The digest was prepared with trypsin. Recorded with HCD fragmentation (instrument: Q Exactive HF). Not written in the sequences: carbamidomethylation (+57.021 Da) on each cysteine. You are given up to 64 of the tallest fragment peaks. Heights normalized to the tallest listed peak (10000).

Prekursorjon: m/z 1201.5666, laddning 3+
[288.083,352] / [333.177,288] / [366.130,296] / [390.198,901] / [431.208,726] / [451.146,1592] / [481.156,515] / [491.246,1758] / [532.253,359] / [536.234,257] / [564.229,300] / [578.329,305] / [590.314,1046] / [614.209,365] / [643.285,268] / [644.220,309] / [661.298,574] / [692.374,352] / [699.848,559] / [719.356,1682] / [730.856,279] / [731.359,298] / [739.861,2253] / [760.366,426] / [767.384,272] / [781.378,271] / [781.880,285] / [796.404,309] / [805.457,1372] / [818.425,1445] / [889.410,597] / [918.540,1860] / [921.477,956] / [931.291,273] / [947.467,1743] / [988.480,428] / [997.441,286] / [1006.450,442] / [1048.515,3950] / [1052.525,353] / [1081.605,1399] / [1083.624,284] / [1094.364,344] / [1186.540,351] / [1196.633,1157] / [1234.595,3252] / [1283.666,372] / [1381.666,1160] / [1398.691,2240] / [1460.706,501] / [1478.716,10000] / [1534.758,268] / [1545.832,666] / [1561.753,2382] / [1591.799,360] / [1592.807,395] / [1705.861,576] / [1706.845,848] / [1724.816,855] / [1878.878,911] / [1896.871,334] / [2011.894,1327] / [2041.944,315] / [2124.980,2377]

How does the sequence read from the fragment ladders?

The precursor at m/z 1201.5666, charge 3+, has a neutral mass of 3601.678 Da.

y ions in order from the C-terminus, measured from water plus a proton (19.018):
y(n) 333.177: +314.159 = a gap, perhaps K + W
y(n) 390.198: +57.021 = G
y(n) 491.246: +101.048 = T
y(n) 590.314: +99.068 = V
y(n) 719.356: +129.042 = E
y(n) 818.425: +99.069 = V
y(n) 947.467: +129.042 = E
y(n) 1048.515: +101.048 = T
y(n) 1234.595: +186.080 = W
y(n) 1381.666: +147.071 = F
y(n) 1478.716: +97.050 = P
y(n) 1591.799: +113.083 = L/I
y(n) 1878.878: +287.079 = a stretch that the mass alone does not identify
y(n) 2041.944: +163.066 = Y
Last y ion to whole peptide (MH+): 1560.74 = a stretch that the mass alone does not identify

b ladder, starting at 1.007 for a proton, read from the N-terminus:
b(n) 578.329: +577.322 = a stretch that the mass alone does not identify
b(n) 692.374: +114.045 = maybe N, or G + G
b(n) 805.457: +113.083 = L/I
b(n) 918.540: +113.083 = L/I
b(n) 1081.605: +163.065 = Y
b(n) 1196.633: +115.028 = D
b(n) 1283.666: +87.033 = S
b(n) 1398.691: +115.025 = D
b(n) 1561.753: +163.062 = Y
b(n) 1724.816: +163.063 = Y
b(n) 1896.871: +172.055 = a gap, perhaps D + G
b(n) 2011.894: +115.023 = D
b(n) 2124.980: +113.086 = L/I

Together the steps give {577.322}{114.045}LLYDSDYY{172.055}DLPFWTEVEVTG{314.159}, with each open stretch written as its mass. Read L as L or I.

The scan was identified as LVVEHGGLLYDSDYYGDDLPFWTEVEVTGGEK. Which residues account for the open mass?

577.322: LVVEH, 577.322 by calculation
114.045: GG, 114.043 by calculation
172.055: GD, 172.048 by calculation
314.159: GEK, 314.159 by calculation
Whole peptide: calculated 3601.678 Da, measured 3601.678.

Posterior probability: 0.99
Fragment assignments:
333.177	y(3)+ +GEK
390.198	y(4)+ +G
491.246	y(5)+ +T
590.314	y(6)+ +V
719.356	y(7)+ +E
818.425	y(8)+ +V
947.467	y(9)+ +E
1048.515	y(10)+ +T
1234.595	y(11)+ +W
1381.666	y(12)+ +F
1478.716	y(13)+ +P
739.861	y(13)++
1591.799	y(14)+ +L
796.404	y(14)++
1878.878	y(17)+ +GDD
2041.944	y(18)+ +Y
578.329	b(5)+
692.374	b(7)+ +GG
805.457	b(8)+ +L
918.540	b(9)+ +L
1081.605	b(10)+ +Y
1196.633	b(11)+ +D
1283.666	b(12)+ +S
1398.691	b(13)+ +D
699.848	b(13)++
1561.753	b(14)+ +Y
781.378	b(14)++
1724.816	b(15)+ +Y
1896.871	b(17)+ +GD
2011.894	b(18)+ +D
1006.450	b(18)++
2124.980	b(19)+ +L
1460.706	y(13)-H2O+
730.856	y(13)-H2O++
997.441	b(18)-H2O++
288.083	int(GDD)
366.130	int(YDS)
431.208	int(PFW)
451.146	int(YGDD)
481.156	int(YDSD)
532.253	int(PFWT)
661.298	int(PFWTE)
760.366	int(PFWTEV)
731.359	y(13)-H2O++ isotope
781.880	b(14)++ isotope
1592.807	y(14)+ isotope